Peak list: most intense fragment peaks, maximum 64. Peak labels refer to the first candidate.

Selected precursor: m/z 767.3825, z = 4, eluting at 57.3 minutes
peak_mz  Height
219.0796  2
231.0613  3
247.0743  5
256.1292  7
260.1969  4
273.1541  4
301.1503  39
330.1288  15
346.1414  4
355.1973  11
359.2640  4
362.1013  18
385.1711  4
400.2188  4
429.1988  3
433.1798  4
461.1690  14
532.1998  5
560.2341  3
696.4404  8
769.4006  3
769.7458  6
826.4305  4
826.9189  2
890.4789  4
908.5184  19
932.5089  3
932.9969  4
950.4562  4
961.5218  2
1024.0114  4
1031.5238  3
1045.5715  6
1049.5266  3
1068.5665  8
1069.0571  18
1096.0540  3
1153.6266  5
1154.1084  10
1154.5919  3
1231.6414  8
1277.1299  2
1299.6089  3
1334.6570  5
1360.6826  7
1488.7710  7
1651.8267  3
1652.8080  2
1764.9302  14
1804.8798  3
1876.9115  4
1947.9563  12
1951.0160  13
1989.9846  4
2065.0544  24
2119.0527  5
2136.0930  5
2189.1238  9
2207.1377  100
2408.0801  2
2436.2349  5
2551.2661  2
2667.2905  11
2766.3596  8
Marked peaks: 260.1969 (y2 +IK); 359.2640 (y3 +V); 696.4404 (y6 +HTV); 908.5184 (y8 +PD); 1045.5715 (y9 +H); 1231.6414 (y11 +GE); 1360.6826 (y12 +E); 1488.7710 (y13 +K); 1651.8267 (y14 +Y); 826.4305 (y14++); 1764.9302 (y15 +L); 932.5089 (y16++ +V); 1951.0160 (y17 +S); 2065.0544 (y18 +N); 2136.0930 (y19 +A); 1068.5665 (y19++); 2207.1377 (y20 +A); 1153.6266 (y21++ +V); 769.4006 (y21+++); 2667.2905 (y24 +DDM); 2766.3596 (y25 +V); 301.1503 (b3 +SNV); 400.2188 (b4 +V); 2119.0527 (y19-NH3); 2189.1238 (y20-H2O); 273.1541 (a3); 219.0796 (DM-CO internal); 231.0613 (DD internal); 247.0743 (DM internal); 330.1288 (VDD internal); 346.1414 (DMV internal); 362.1013 (DDM internal); 429.1988 (VVDD internal); 461.1690 (VDDM internal)
Candidate: SNVVDDMVAANSVLYKEGEHPDHTVVIK
Estimated probability: 0.99
Other candidates: none
Mods: none; Bond coverage: 18 of 27; From protein: inositol-3-phosphate synthase (SMACR_06543, A0A8S8ZXD5); Location: 381-408; Species: Sordaria macrospora; Residues the ladder does not order: S1-V3, D5-M7, G18-E19, P21-D22, H23-V25, I27-K28

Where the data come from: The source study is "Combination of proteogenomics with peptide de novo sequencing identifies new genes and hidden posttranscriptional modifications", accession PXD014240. The origin of the sample is Sordaria macrospora. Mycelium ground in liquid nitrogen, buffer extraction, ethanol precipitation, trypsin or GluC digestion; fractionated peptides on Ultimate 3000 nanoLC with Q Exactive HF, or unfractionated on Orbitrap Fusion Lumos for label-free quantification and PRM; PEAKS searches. Sample details: strain: R19027 (wild type); genotype: wild type; genome: PRJNA391581; material: mycelium; time: 7 days; medium: BMM liquid medium; method: trypsin digestion, pH 8. Proteins were digested with trypsin.